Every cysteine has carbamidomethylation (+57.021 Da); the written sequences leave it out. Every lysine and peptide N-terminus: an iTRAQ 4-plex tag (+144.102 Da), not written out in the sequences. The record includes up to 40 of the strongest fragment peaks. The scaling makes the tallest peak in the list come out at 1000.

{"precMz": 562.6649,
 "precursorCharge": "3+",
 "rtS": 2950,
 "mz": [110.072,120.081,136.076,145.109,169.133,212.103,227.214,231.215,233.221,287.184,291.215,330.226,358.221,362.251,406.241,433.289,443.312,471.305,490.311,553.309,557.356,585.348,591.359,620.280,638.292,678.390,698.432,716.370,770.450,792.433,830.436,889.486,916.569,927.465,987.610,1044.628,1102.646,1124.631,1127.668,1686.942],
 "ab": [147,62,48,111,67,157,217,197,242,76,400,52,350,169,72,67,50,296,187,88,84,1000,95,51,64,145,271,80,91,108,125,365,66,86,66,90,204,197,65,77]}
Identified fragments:
m/z 145.109: whole tag
m/z 212.103: int. PN
m/z 287.184: b2
m/z 291.215: y1
m/z 330.226: a3
m/z 358.221: b3
m/z 362.251: y2
m/z 433.289: y3
m/z 443.312: a4
m/z 471.305: b4
m/z 490.311: y4
m/z 557.356: a5
m/z 585.348: b5
m/z 591.359: y5
m/z 678.390: y6
m/z 698.432: b6
m/z 792.433: y7
m/z 889.486: y8
Putative peptide: AAALNIVPNSTGAAK (very high)
Theoretical neutral mass: 1684.9716 Da; Intensity explained: 62%; Cleavages seen: 13 of 14; Neutral mass: 1684.973 Da; Residues the ladder does not order: A1-A2

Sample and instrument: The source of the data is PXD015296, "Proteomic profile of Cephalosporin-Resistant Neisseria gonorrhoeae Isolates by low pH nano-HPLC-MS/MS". Species sampled: Neisseria gonorrhoeae. Recorded for this sample: material: cells; medium: GC agar; time: 20 h growth; extract: whole-cell lysate, tryptic peptides; itraq channels: reference strain ATCC 49226 (114) and three cephalosporin-resistant clinical isolates (115, 116, 117). Digest: trypsin. Recorded on Q Exactive.